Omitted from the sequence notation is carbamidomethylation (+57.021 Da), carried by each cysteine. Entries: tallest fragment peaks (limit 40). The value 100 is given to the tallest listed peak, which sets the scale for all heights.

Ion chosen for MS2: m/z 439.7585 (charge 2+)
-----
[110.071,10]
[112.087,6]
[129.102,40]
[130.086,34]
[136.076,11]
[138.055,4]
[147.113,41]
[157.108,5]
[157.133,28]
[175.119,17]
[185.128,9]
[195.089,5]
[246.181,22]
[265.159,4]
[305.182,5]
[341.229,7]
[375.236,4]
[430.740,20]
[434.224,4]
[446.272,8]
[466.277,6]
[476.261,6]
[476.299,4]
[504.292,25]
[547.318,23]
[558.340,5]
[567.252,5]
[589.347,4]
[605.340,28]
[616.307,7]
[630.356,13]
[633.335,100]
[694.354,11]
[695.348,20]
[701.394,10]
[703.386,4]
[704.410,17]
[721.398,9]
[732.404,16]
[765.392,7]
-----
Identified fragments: 147.113 -> y1, 246.181 -> y2, 341.229 -> b3, 504.292 -> b4, 633.335 -> b5, 732.404 -> b6, 129.102 -> y1-H2O, 130.086 -> y1-NH3, 616.307 -> b5-NH3, 476.299 -> a4, 605.340 -> a5, 704.410 -> a6, 157.133 -> internal LA-CO, 185.128 -> internal LA, 112.087 -> immonium R-NH3, 136.076 -> immonium Y
Shortlist:
- RLAYEVK (probable, 95%)
Modifications: none
Precursor mass error: +0.3 ppm
Backbone bonds with an ion: 4 of 6
From protein: Small ribosomal subunit protein bS6 (rpsF, A0A857DPB0)
Organism: Dehalobacter restrictus
Measured neutral mass: 877.502 Da
Residues the ladder does not order: R1-A3

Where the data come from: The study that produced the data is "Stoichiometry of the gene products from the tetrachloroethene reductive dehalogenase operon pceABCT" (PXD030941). Sample from Dehalobacter restrictus. For digestion, trypsin was used. Spectra were recorded on Orbitrap Exploris 480 using HCD fragmentation.